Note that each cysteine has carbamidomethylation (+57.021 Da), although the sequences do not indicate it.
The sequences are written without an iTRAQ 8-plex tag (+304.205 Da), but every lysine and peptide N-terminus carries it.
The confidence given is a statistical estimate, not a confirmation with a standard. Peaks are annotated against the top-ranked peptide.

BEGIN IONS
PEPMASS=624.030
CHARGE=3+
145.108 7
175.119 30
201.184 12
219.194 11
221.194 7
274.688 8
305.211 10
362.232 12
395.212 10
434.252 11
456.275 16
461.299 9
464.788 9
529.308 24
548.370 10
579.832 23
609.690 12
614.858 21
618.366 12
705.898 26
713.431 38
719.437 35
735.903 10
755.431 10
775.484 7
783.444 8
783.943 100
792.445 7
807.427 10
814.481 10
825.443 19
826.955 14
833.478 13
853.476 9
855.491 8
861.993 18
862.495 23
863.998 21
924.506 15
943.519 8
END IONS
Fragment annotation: 548.37 [y2] | 274.69 [y2^2] | 719.44 [y5] | 833.48 [y6] | 825.44 [b5] | 924.51 [b6] | 807.43 [b5-18] | 305.21 [cleaved tag]
Top hit: NGFTTVINGGGPK, probability 0.90
Mods: only the fixed ones
Elemental formula: C69[13C]14H136N22[15N]2O24
Theoretical neutral mass: 1869.0570 Da
Intensity explained: 18%
Bonds covered: 5 of 12
Protein: Rhodanese domain-containing protein (PTTT1_LOCUS42403, A0A8J9TCP9)
Protein positions: 102-114

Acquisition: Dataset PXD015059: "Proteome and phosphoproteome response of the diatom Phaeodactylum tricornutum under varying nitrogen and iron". The sample analysed here came from Phaeodactylum tricornutum. The proteins were cleaved with trypsin. Acquired on LTQ Orbitrap Velos.